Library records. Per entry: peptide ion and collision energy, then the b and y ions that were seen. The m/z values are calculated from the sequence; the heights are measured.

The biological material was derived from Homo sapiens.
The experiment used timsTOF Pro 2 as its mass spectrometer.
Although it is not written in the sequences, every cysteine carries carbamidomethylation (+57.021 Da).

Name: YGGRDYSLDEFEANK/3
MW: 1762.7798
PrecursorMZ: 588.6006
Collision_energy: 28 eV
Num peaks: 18
261.156 10 y2
332.193 22 y3
461.235 54 y4
514.228 66 b9^2
549.242 11 b5
608.280 12 y10^2
608.304 82 y5
712.305 21 b6
737.346 83 y6
772.355 10 y13^2
799.337 33 b7
800.866 45 y14^2
852.373 100 y7
912.421 55 b8
965.457 25 y8
1027.448 65 b9
1052.490 25 y9
1156.491 24 b10

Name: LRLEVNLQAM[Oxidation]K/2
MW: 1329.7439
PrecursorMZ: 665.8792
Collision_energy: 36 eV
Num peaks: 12
270.192 10 b2
294.148 9 y2
365.185 48 y3
493.244 12 y4
512.319 42 b4
611.388 9 b5
725.430 100 b6
838.515 21 b7
966.573 44 b8
1037.610 53 b9
1061.566 47 y9
1184.646 25 b10

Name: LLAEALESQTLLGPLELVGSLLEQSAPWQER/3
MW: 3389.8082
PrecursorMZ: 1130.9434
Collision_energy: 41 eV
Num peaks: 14
304.162 17 y2
498.292 43 b5
611.376 100 b6
715.352 75 y5
786.389 79 y6
800.410 16 y14^2
873.421 78 y7
1001.480 35 y8
1055.052 33 y19^2
1130.522 33 y9
1169.641 43 b11
1282.725 43 b12
1339.747 17 b13
1390.727 17 y25^2

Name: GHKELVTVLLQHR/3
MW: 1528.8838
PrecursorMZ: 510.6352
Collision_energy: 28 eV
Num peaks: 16
333.706 37 y5^2
433.764 6 y7^2
440.236 62 y3
452.225 29 b4
553.320 100 y4
565.309 15 b5
664.378 16 b6
666.405 42 y5
668.409 17 y11^2
765.425 48 b7
765.473 29 y6
864.494 6 b8
866.521 23 y7
965.589 25 y8
977.578 15 b9
1078.673 32 y9

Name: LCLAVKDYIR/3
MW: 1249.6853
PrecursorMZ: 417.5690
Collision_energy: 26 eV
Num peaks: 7
432.751 68 y7^2
451.266 34 y3
566.293 49 y4
694.388 57 y5
793.457 18 y6
864.494 100 y7
977.578 51 y8